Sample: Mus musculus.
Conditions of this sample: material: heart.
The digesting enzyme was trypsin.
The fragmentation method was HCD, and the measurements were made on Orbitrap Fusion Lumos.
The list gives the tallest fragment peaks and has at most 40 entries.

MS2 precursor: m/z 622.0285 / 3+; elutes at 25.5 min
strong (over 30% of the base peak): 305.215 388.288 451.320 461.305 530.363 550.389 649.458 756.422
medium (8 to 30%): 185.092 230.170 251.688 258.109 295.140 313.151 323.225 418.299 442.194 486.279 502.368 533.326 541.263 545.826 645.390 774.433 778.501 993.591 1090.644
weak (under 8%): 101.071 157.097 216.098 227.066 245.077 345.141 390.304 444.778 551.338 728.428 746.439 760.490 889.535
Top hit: EDPK[TMTpro]PSQEVVK[TMTpro] (confident)
Calculated monoisotopic mass: 1863.0599 Da | Explained intensity: 71% | Bond coverage: 7 of 10 | Order not shown by the fragments: E1-D2, P3-K4, S6-Q7
Identified fragments:
- 101.07: imm Q
- 157.10: PS-CO internal
- 185.09: PS internal
- 216.10: SQ internal
- 227.07: b2-H2O
- 245.08: b2
- 258.11: QE internal
- 295.14: PSQ-H2O internal
- 305.22: tag ion
- 313.15: PSQ internal
- 345.14: SQE internal
- 442.19: PSQE internal
- 444.78: y5-H2O++
- 451.32: y1
- 502.37: PK[TMTpro]-CO internal
- 530.36: PK[TMTpro] internal
- 541.26: PSQEV internal
- 545.83: y7++
- 550.39: y2
- 645.39: DPK[TMTpro] internal
- 649.46: y3
- 746.44: a4
- 756.42: b4-H2O
- 760.49: y4-H2O
- 774.43: b4
- 778.50: y4
- 889.54: y5-NH3
- 993.59: y6
- 1090.64: y7